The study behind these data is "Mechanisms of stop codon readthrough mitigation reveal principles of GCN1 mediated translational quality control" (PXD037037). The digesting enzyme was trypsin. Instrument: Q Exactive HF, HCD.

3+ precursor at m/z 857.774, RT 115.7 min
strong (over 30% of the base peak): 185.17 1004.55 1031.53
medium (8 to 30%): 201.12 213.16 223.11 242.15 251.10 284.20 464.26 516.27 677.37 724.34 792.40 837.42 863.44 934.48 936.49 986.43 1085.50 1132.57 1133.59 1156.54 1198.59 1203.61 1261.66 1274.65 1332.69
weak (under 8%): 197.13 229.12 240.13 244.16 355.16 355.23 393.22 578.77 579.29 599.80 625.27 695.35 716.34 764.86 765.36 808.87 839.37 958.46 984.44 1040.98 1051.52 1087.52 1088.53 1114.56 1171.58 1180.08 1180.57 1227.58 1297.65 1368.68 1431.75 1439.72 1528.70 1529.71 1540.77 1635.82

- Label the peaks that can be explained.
  393.22: y3; 464.26: y4; 677.37: y6; 792.40: y7; 863.44: y8; 934.48: y9; 1031.53: y10; 516.27: y10^2+; 1132.57: y11; 1203.61: y12; 1274.65: y13; 1635.82: y16; 1180.08: y23^2+; 213.16: b2; 837.42: b8; 936.49: b9; 1051.52: b10; 1198.59: b11; 599.80: b11^2+; 1297.65: b12; 1368.68: b13; 1439.72: b14; 1540.77: b15; 1114.56: y11-H2O; 1180.57: b11-H2O; 185.17: a2; 201.12: IS internal; 240.13: PAA internal; 242.15: VAA internal; 355.16: PAAD internal

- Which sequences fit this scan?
  VISGSQQHVN(deam)FVAATPAADNVAAFR
Confidence: confident, 99%
Lower-ranked matches: none found

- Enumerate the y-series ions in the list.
  y3, y4, y6, y7, y8, y9, y10, y11, y12, y13, y16 and y23.

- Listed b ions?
  b2, b8, b9, b10, b11, b12, b13, b14 and b15.